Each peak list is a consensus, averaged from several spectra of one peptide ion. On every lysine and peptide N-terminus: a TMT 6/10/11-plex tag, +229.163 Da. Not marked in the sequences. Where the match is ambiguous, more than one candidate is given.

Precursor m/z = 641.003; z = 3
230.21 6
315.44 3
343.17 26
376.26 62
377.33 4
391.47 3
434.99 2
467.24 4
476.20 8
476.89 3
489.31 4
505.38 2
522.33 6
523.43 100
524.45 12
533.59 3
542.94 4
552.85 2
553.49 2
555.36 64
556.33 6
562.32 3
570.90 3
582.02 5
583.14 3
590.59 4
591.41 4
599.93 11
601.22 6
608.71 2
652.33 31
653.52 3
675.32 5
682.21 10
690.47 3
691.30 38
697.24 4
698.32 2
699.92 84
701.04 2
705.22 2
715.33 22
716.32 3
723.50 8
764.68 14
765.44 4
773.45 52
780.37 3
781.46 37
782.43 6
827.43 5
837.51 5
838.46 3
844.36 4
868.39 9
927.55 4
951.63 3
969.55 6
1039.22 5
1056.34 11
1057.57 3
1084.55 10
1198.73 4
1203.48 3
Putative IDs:
1. IPDPESTDNAEFK [firm, 99%]
Formula: C79[13C]8H135N17[15N]2O29
Peak annotations: 523.43 = y2 | 699.92 = b11^2+ | 555.36 = b3 | 376.26 = y1 | 773.45 = b12^2+ | 781.46 = b5 | 652.33 = y3 or b4 | 343.17 = b1 | 764.68 = b12-H2O^2+ | 524.45 = y2 iso1 | 599.93 = b9^2+ | 1084.55 = b8 | 868.39 = b6 | 476.20 = b7-H2O^2+ | 723.50 = y4 | 782.43 = b5 iso1 | 556.33 = b3 iso1 | 969.55 = b7 | 837.51 = y5 | 1198.73 = b9 | 377.33 = y1 iso1 | 542.94 = b8^2+ | 570.90 = y8^2+ | 838.46 = y5 iso1 | 505.38 = y2-H2O

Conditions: Organism of origin: Zea mays. The method of fragmentation was CID. Expect fragment mass errors of up to 0.5 m/z.